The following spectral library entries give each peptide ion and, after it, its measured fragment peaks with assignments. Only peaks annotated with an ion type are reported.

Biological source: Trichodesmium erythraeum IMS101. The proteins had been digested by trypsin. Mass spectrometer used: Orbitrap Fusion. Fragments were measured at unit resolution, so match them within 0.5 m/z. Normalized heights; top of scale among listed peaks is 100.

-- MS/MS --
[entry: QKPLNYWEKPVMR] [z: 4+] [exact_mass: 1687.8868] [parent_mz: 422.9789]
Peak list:
129.20 / 65 "b2^2+"
136.12 / 38 "immonium Y"
158.12 / 11 "y1-NH3"
159.13 / 25 "immonium W"
175.14 / 21 "y1"
240.17 / 28 "b2-NH3"
289.11 / 9 "y2-NH3"
306.17 / 12 "y2"
337.15 / 12 "b3-NH3"
405.18 / 15 "y3"
450.24 / 12 "b4-NH3"
485.28 / 8 "y4-NH3"
502.27 / 100 "y4"
503.25 / 38 "y4 13C"
630.34 / 31 "y5"
631.42 / 15 "y5 13C"
759.41 / 33 "y6"
760.38 / 18 "y6 13C"
945.52 / 9 "y7"
Posterior probability: 99%

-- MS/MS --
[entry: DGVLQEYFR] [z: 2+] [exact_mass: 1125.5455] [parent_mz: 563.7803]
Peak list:
136.10 / 13 "immonium Y"
173.02 / 11 "b2"
175.12 / 16 "y1"
244.09 / 13 "a3"
272.08 / 36 "b3"
305.09 / 12 "y2-NH3"
322.16 / 8 "y2"
485.19 / 26 "y3"
486.21 / 8 "y3 13C"
597.27 / 10 "y4-NH3"
614.25 / 54 "y4"
615.27 / 18 "y4 13C"
724.34 / 15 "y5-H2O"
725.27 / 30 "y5-NH3"
726.32 / 9 "y5-NH3 13C"
742.37 / 93 "y5"
743.28 / 30 "y5 13C"
855.45 / 100 "y6"
856.40 / 39 "y6 13C"
Posterior probability: 99%

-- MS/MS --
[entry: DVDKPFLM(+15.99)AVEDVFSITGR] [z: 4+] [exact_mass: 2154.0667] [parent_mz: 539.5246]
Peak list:
187.12 / 50 "a2"
215.09 / 15 "b2"
232.14 / 10 "y2"
316.12 / 16 "y3-NH3"
333.18 / 52 "y3"
446.22 / 46 "y4"
447.25 / 10 "y4 13C"
481.72 / 15 "b8^2+"
533.27 / 100 "y5"
534.26 / 31 "y5 13C"
680.36 / 37 "y6"
681.31 / 21 "y6 13C"
815.40 / 22 "b7"
1033.40 / 19 "b9"
Posterior probability: 99%